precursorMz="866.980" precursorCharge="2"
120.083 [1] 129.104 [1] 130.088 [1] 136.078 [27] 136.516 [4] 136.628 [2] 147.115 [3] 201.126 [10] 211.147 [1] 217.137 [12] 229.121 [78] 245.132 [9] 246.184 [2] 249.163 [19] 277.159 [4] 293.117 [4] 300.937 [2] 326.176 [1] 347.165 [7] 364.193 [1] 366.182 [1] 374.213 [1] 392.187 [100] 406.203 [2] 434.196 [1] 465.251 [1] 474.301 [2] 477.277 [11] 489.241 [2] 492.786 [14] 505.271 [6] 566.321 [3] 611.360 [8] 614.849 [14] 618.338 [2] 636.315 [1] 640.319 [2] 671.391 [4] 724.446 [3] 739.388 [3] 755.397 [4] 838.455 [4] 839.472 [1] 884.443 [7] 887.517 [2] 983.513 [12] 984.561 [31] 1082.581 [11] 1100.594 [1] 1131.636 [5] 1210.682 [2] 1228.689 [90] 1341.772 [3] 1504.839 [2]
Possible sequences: {"VEYIPFPYLHEVVK": "99%"}
Chemical formula: C86H125N17O21 | Calculated mass: 1731.9236 Da | Bond coverage: 11 of 13 | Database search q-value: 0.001 | Protein: Small ribosomal subunit protein uS9 (rpsI, A0A2R7ZUI6) | Species: Carnobacterium divergens | Neutral mass: 1731.945 Da | Peptide ends: one end was not made by the enzyme | Order not fixed by the main ion series: V1-E2, E11-V12
Peak annotations:
* 120.083 = imm(F)
* 129.104 = y1-H2O
* 130.088 = y1-NH3
* 136.078 = imm(Y)
* 147.115 = y1
* 201.126 = a2
* 211.147 = int(IP)
* 217.137 = int(PF-CO)
* 229.121 = b2
* 245.132 = int(PF)
* 246.184 = y2
* 249.163 = int(YI-CO)
* 277.159 = int(YI)
* 293.117 = int(EY)
* 364.193 = a3
* 366.182 = int(HEV)
* 374.213 = int(YIP)
* 392.187 = b3
* 406.203 = int(EYI)
* 465.251 = int(HEVV)
* 474.301 = y4
* 477.277 = a4
* 492.786 = y8^2
* 505.271 = b4
* 566.321 = y9^2
* 611.360 = y5
* 614.849 = y10^2
* 618.338 = int(PFPYL)
* 640.319 = int(PYLHE)
* 671.391 = y11^2
* 724.446 = y6
* 739.388 = int(PYLHEV)
* 755.397 = int(PFPYLH)
* 887.517 = y7
* 984.561 = y8
* 1131.636 = y9
* 1210.682 = y10-H2O
* 1228.689 = y10
* 1341.772 = y11
* 1504.839 = y12

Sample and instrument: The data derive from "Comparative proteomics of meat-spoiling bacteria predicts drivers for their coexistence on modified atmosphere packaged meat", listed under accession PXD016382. Recorded for this sample: material: bacterial cells; medium: meat simulation medium; time: exponential growth phase. The proteins underwent trypsin digestion. The spectra come from Q Exactive HF-X, and fragmentation was by HCD.